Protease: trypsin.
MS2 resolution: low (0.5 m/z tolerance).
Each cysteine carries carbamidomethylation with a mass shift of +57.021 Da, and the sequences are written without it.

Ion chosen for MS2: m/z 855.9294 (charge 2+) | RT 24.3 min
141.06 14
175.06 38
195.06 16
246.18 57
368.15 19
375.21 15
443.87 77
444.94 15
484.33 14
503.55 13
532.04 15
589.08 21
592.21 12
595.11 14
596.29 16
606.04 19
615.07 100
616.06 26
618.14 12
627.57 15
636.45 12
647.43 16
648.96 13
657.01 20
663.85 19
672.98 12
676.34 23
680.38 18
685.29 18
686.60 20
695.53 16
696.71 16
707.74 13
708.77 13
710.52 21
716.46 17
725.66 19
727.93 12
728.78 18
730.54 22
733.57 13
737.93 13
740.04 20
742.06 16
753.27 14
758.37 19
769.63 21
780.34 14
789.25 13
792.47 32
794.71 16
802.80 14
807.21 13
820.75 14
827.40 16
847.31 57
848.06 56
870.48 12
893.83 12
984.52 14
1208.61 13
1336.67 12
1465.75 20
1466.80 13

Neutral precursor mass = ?
Neutral mass: 1709.844 Da; formula: (m/z − 1.00728) × 2.

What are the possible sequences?
(pyro)-QQQDQVDRNIKEAR (secure, 99%)

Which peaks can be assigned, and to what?
y(10)^2 615.07
y(7)^2 443.87
y(2) 246.18
p-H2O^2 847.31
y(1) 175.06
y(6) 730.54
b(6) 710.52
b(12) 1465.75
b(3) 368.15
y(3) 375.21
y(8)-NH3 984.52
b(12) isotope 1466.80
b(7)-H2O 807.21
y(4) 503.55
b(12)^2 733.57
b(10) 1208.61
b(11) 1336.67

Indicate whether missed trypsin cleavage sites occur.
Cleavage did not occur after R8 and K11; the total is 2.

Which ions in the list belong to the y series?
y1, y2, y3, y4, y6, y7 and y10.

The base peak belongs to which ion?
m/z 615.07 is due to y(10)^2, that is, the last 10 residues (QVDRNIKEAR), charge 2+.

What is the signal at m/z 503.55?
The identity of the m/z 503.55 peak is y(4): the last 4 residues (KEAR), charge 1+.